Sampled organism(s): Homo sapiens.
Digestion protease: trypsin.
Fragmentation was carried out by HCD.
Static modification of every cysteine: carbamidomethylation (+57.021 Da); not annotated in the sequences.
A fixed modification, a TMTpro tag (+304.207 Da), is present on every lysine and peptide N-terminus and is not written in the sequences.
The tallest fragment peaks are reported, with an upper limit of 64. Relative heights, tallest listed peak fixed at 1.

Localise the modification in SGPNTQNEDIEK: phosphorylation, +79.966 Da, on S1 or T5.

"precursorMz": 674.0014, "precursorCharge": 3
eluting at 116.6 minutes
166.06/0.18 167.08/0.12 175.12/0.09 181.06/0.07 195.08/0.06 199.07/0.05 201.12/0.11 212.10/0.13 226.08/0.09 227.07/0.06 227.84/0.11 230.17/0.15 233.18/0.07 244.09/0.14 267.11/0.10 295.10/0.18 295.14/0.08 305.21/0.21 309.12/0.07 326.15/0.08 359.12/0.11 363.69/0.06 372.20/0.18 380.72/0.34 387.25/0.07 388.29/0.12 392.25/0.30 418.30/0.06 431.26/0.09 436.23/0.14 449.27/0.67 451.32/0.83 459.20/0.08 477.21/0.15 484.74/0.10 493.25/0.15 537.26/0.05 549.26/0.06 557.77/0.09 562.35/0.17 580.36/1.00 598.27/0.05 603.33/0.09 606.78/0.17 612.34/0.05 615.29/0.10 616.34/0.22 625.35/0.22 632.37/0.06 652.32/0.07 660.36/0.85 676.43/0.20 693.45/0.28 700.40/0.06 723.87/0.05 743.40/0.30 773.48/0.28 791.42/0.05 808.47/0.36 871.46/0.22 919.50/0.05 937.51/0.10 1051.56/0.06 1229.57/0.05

The answer is T5, corresponding to SGPNT[+79.9663]QNEDIEK. Fits T5, not S1: b1 at 392.25, b2 at 449.27 and b4 at 660.36.

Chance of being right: 99%
Ions assigned:
212.10	internal-PN
226.08	internal-NE-H2O
244.09	internal-NE
305.21	tag ion
359.12	internal-NED
392.25	b1
431.26	b2-H2O
449.27	b2
451.32	y1
562.35	y2-H2O
580.36	y2
632.37	a4
660.36	b4
693.45	y3
743.40	b5-H3PO4
808.47	y4
871.46	b6-H3PO4
919.50	y5-H2O
937.51	y5
1051.56	y6
1229.57	b9-H3PO4